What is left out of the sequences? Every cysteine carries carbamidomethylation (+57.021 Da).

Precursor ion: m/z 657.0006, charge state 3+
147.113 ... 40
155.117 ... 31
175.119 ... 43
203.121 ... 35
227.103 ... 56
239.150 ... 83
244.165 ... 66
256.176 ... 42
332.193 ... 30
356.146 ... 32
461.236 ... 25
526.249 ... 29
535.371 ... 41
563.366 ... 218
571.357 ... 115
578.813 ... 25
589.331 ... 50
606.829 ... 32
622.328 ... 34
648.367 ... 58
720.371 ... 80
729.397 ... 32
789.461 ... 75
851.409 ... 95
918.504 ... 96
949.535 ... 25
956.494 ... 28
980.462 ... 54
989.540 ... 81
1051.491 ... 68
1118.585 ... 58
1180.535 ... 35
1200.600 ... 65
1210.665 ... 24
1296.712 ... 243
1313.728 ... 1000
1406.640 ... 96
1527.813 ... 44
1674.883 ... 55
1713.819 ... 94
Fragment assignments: y1 = 147.113 | b2-NH3 = 239.150 | b2 = 256.176 | y3 = 332.193 | PEE internal = 356.146 | y4 = 461.236 | y9++ = 526.249 | a5 = 535.371 | b5 = 563.366 | y5 = 589.331 | y6 = 720.371 | b7 = 789.461 | y7 = 851.409 | b8 = 918.504 | y8 = 980.462 | b9 = 989.540 | y9 = 1051.491 | b10 = 1118.585 | y10 = 1180.535 | y12 = 1406.640 | y15 = 1713.819
Match: VRPPLPEEAEMMKEGQK
Confidence: secure
Alternative assignments: none
PTMs: none; Elemental formula: C84H141N23O27S2; Precursor error: -0.5 ppm; Share of listed intensity explained: 41%; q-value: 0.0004; Neutral mass: 1967.980 Da

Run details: In terms of species, the sample is from Nematostella vectensis. The peptides come from proteins digested with trypsin. These spectra were measured on Q Exactive. Fragment m/z values are singly charged equivalents where a charge could be assigned, and as recorded otherwise.